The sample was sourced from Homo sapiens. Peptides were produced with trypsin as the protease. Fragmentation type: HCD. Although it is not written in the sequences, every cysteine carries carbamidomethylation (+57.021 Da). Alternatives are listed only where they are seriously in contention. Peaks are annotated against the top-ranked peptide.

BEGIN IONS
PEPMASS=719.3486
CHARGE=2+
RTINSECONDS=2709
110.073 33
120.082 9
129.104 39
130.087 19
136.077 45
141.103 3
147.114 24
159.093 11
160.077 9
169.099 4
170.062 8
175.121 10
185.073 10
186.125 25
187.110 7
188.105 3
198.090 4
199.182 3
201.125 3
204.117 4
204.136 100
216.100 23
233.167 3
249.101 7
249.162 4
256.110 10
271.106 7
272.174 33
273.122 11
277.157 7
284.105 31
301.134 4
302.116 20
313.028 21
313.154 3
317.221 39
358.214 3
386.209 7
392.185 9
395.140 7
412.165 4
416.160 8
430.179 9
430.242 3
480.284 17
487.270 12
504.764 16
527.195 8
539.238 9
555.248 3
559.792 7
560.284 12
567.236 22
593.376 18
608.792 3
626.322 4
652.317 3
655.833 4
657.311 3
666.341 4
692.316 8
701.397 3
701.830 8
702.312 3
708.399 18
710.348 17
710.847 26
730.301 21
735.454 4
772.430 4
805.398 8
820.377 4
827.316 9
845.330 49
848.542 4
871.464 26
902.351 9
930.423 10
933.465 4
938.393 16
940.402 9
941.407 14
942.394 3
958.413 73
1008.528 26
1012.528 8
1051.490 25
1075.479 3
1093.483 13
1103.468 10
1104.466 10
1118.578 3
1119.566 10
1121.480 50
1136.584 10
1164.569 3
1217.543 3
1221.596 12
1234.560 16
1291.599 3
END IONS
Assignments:
immonium H: 110.073
y1-H2O: 129.104
y1-NH3: 130.087
immonium Y: 136.077
y1: 147.114
immonium W: 159.093
y2-H2O: 186.125
y2-NH3: 187.110
y2: 204.136
internal LY-CO: 249.162
internal LY: 277.157
b2-H2O: 284.105
internal HY: 301.134
b2: 302.116
y3: 317.221
internal YDL: 392.185
b3-H2O: 412.165
internal HYD: 416.160
b3: 430.179
y4: 480.284
y8^2+: 504.764
a4: 539.238
internal YDLY: 555.248
y9-H2O^2+: 559.792
y9-NH3^2+: 560.284
b4: 567.236
y5: 593.376
y6: 708.399
parent-H2O^2+: 710.348
parent-H2O^2+ isotope: 710.847
b5: 730.301
b6-H2O: 827.316
b6: 845.330
y7: 871.464
a7: 930.423
b7-H2O: 940.402
b7: 958.413
y8: 1008.528
a8: 1093.483
b8-H2O: 1103.468
b8-H2O isotope: 1104.466
y9-H2O: 1118.578
y9-NH3: 1119.566
b8: 1121.480
y9: 1136.584
b9-NH3: 1217.543
b9: 1234.560
Hits:
  WN[+0.9840]QHYDLYIGK - 98%
PTMs: deamidation on N2 | Chemical formula: C68H92N16O19 | Share of listed intensity explained: 71% | Cleavages seen: 9 of 10 | Protein match: E3 ubiquitin-protein ligase SMURF2 (SMURF2, Q9HAU4) | Organism: Homo sapiens | Observed mass: 1436.683 Da | Order taken from the database: W1-N2